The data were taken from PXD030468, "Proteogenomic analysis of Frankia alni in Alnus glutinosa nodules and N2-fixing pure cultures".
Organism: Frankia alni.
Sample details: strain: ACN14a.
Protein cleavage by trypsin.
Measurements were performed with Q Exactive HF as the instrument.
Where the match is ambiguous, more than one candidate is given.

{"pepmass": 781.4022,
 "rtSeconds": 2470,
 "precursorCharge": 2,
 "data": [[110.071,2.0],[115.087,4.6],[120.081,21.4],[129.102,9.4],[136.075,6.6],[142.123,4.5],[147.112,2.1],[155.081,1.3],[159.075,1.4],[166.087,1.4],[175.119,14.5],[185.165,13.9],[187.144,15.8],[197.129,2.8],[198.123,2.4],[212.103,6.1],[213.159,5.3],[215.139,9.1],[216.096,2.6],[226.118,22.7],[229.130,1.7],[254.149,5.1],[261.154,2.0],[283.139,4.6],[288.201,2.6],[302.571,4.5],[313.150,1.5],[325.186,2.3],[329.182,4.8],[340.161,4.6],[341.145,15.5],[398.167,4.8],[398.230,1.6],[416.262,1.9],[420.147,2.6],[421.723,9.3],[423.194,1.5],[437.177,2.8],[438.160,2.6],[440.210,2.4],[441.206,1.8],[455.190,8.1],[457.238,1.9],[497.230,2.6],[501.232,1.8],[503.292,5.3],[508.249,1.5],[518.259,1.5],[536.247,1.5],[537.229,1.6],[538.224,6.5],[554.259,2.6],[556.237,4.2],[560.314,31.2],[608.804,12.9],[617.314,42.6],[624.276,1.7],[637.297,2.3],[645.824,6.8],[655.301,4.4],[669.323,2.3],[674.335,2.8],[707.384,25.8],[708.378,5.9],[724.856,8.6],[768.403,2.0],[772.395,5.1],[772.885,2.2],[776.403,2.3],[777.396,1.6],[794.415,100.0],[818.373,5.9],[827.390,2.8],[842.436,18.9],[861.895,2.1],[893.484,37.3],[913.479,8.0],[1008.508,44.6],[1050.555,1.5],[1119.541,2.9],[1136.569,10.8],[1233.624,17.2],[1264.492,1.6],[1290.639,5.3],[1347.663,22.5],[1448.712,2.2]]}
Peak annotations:
175.119: y(1)
288.201: y(2)
416.262: y(3)
503.292: y(4)
560.314: y(5)
707.384: y(6)
794.415: y(7)
893.484: y(8)
1008.508: y(9)
1136.569: y(10)
1233.624: y(11)
617.314: y(11)^2
1290.639: y(12)
645.824: y(12)^2
1347.663: y(13)
674.335: y(13)^2
1448.712: y(14)
724.856: y(14)^2
215.139: b(2)
329.182: b(4)
669.323: b(7)
776.403: y(7)-H2O
777.396: y(7)-NH3
1119.541: y(10)-NH3
608.804: y(11)-NH3^2
197.129: b(2)-H2O
254.149: b(3)-H2O
187.144: a(2)
772.395: precursor-H2O^2
772.885: precursor-NH3^2
155.081: internal GP
159.075: internal TG
198.123: internal PQ-CO
212.103: internal GGP
216.096: internal SQ
226.118: internal PQ
283.139: internal GPQ
313.150: internal TGGP
340.161: internal GGPQ
341.145: internal PQD
398.167: internal GPQD
120.081: imm(F)
First choice: ITGGPQDVSFGSQIR, probability 99%
Mods: none
Chemical formula: C67H108N20O23
Calculated monoisotopic mass: 1560.7896 Da
Protein: Peptide chain release factor 2 (prfB, Q0RR11)
Protein's organism: Frankia alni
Neutral mass: 1560.790 Da